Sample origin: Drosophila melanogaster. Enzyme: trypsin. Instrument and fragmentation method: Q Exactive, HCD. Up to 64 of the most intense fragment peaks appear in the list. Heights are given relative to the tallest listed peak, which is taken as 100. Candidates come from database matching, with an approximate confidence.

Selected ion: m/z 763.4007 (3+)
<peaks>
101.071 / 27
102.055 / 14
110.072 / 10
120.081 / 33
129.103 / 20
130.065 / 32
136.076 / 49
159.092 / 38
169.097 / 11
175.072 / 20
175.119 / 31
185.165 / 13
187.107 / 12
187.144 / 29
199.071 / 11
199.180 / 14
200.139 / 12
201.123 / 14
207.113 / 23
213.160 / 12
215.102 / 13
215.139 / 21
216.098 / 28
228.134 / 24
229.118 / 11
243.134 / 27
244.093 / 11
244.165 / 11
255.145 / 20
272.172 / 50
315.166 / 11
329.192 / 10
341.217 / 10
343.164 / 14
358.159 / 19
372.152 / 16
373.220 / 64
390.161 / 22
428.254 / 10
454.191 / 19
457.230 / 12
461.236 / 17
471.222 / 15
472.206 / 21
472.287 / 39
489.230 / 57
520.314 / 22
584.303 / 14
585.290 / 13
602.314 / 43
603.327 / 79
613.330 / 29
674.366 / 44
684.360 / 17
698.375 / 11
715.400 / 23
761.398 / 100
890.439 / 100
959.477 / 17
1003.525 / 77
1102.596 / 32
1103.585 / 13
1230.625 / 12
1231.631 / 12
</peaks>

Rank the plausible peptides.
#1 SSSQVIIEDVQVLESAMVTPR, 99%

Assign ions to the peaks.
Imm-Q (101.071), Imm-E (102.055), b2 (175.072), y1 (175.119), int. VI-CO (185.165), int. DV-CO (187.107), int. VT (201.123), int. VI (213.160), int. DV (215.102), int. IE-CO (215.139), int. SQ (216.098), y4-NH3^2+ (228.134), int. IE (243.134), b3-H2O (244.093), y2-NH3 (255.145), y2 (272.172), int. SQV (315.166), int. QVI (341.217), int. IED (358.159), b4-H2O (372.152), y3 (373.220), b4 (390.161), int. SQVI (428.254), int. IEDV (457.230), a5 (461.236), b5-H2O (471.222), b5-NH3 (472.206), y4 (472.287), b5 (489.230), b6-H2O (584.303), b6-NH3 (585.290), b6 (602.314), y5 (603.327), y6 (674.366), b7-NH3 (698.375), b7 (715.400), y7 (761.398), y8 (890.439), b9 (959.477), y9 (1003.525), y10 (1102.596)

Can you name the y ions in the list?
y1, y2, y3, y4, y5, y6, y7, y8, y9 and y10.

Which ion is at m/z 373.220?
Identity of m/z 373.220: y3 - the last 3 residues (TPR), charge 1+.

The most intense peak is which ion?
Peak m/z 761.398 -> y7: the last 7 residues (SAMVTPR), charge 1+.